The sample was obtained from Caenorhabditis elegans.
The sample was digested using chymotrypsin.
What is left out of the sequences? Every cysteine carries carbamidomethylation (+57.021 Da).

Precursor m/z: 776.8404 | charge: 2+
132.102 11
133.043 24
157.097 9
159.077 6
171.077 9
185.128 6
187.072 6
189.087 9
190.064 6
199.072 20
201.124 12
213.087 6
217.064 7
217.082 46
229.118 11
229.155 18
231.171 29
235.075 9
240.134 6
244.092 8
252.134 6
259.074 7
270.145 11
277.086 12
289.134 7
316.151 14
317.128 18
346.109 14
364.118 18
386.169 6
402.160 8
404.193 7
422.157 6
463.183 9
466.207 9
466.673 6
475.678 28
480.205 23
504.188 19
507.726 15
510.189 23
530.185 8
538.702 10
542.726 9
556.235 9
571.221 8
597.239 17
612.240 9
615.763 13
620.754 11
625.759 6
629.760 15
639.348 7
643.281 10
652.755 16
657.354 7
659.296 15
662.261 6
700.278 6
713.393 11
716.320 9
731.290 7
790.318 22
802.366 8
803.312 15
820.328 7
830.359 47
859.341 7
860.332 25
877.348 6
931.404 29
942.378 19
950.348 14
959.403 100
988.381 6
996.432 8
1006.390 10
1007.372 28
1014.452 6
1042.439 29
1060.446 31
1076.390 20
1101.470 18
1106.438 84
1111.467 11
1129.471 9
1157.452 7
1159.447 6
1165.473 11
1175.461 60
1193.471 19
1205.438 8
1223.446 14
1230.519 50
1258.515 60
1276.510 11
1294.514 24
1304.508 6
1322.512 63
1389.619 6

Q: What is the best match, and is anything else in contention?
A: VGCGERGNEM(ox)SEVL
Confidence: 99%
Other possibilities: none found

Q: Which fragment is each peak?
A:
- y1, 132.102
- Imm-C(cam), 133.043
- b2, 157.097
- y2, 231.171
- a3, 289.134
- internal SEV, 316.151
- b3, 317.128
- internal EM(ox)S-H2O, 346.109
- internal EM(ox)S, 364.118
- internal M(ox)SEV, 463.183
- b9++, 480.205
- b11++, 597.239
- b12-H2O++, 652.755
- b6, 659.296
- b7, 716.320
- a8, 802.366
- b8, 830.359
- a9, 931.404
- b9-NH3, 942.378
- b9, 959.403
- b10-CH4SO, 1042.439
- b10, 1106.438
- b11-CH4SO, 1129.471
- a11, 1165.473
- b11-H2O, 1175.461
- b11, 1193.471
- b12-CH4SO, 1258.515
- a12, 1294.514
- b12-H2O, 1304.508
- b12, 1322.512

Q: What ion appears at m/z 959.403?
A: Identity of m/z 959.403: b9 - the first 9 residues (VGCGERGNE), charge 1+.

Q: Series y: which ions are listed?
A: y1 and y2.

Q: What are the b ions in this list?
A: b2, b3, b6, b7, b8, b9, b10, b11 and b12.